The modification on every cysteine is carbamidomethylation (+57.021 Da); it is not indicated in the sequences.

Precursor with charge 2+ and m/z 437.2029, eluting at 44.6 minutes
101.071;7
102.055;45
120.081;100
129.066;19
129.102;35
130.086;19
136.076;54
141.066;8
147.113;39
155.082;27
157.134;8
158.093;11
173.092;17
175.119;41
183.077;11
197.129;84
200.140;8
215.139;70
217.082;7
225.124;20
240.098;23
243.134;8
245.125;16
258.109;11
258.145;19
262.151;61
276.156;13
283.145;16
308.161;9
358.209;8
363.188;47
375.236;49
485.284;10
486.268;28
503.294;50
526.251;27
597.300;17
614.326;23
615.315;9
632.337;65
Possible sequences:
  EAFYSEK 98%
Chemical formula: C40H56N8O14
Monoisotopic mass: 872.3916 Da
Precursor mass error: -0.4 ppm
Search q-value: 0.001
Neutral mass: 872.391 Da
Order not fixed by the main ion series: E1-F3
Annotation: imm F = 120.081, imm Y = 136.076, y3 = 363.188, a1 = 102.055, y1 = 147.113, y1-H2O = 129.102, y4 = 526.251, y1-NH3 = 130.086, y2-H2O = 258.145, a2 = 173.092, y2 = 276.156, b2-H2O = 183.077

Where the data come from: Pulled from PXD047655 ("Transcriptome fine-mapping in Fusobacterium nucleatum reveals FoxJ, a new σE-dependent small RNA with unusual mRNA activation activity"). Organism of origin: Fusobacterium nucleatum subsp. nucleatum ATCC 23726. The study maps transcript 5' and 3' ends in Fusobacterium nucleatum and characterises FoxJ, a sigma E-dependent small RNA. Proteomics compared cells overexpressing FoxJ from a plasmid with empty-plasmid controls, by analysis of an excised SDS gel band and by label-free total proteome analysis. The sample was digested using trypsin. Fragment spectra were generated by HCD and measured on Orbitrap Fusion.